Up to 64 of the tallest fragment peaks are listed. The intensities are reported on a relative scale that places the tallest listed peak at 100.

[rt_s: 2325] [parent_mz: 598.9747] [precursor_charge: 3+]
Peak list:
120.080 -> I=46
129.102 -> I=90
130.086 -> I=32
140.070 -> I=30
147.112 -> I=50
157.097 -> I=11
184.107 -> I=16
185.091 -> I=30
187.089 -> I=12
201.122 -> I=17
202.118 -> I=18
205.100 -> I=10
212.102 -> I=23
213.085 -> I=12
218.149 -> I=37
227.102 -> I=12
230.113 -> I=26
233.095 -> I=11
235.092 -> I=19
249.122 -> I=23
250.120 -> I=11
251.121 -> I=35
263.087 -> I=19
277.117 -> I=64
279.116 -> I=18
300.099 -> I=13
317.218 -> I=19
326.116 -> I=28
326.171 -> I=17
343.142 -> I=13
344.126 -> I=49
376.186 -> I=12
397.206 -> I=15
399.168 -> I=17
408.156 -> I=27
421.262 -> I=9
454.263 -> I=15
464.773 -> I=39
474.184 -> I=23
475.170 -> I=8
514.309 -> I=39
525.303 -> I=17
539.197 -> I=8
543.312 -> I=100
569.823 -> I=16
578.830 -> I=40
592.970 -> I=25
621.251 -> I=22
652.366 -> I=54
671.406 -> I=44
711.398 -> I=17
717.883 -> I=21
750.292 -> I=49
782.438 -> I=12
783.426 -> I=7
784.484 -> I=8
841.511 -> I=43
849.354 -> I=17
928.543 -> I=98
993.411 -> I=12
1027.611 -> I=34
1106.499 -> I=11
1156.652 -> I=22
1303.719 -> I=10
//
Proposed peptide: QTMMFEVSGIKPEVAK 0.99
Mods: none
Molecular formula: C79H131N19O24S2
Theoretical neutral mass: 1793.9056 Da
Intensity explained: 88%
Backbone bonds with an ion: 13 of 15
Order not shown by the fragments: Q1-T2, P12-E13
Annotation: immonium F 120.08, y(1)-H2O 129.10, y(1)-NH3 130.09, y(1) 147.11, y(2)-NH3 201.12, a(2) 202.12, int. TM-CO 205.10, b(2)-H2O 212.10, b(2)-NH3 213.09, y(2) 218.15, int. PE 227.10, b(2) 230.11, int. TM 233.10, int. MM-CO 235.09, int. FE-CO 249.12, int. MF-CO 251.12, int. MM 263.09, int. FE 277.12, int. MF 279.12, y(3) 317.22, int. PEV 326.17, b(3)-H2O 343.14, b(3)-NH3 344.13, int. FEV 376.19, int. PEVA 397.21, int. MFE 408.16, y(8)²⁺ 421.26, int. KPEV 454.26, y(9)²⁺ 464.77, b(4)-H2O 474.18, b(4)-NH3 475.17, y(10)²⁺ 514.31, y(5)-H2O 525.30, int. MMFE 539.20, y(5) 543.31, y(11)-H2O²⁺ 569.82, y(11)²⁺ 578.83, precursor-H2O³⁺ 592.97, b(5)-H2O 621.25, y(12)²⁺ 652.37, y(6) 671.41, y(13)²⁺ 717.88, b(6)-H2O 750.29, y(7) 784.48, y(8) 841.51, b(7)-H2O 849.35, y(9) 928.54, b(9)-H2O 993.41, y(10) 1027.61, b(10)-H2O 1106.50, y(11) 1156.65, y(12) 1303.72

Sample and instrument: For digestion, trypsin was used. Recorded with HCD fragmentation (instrument: Orbitrap Exploris 480).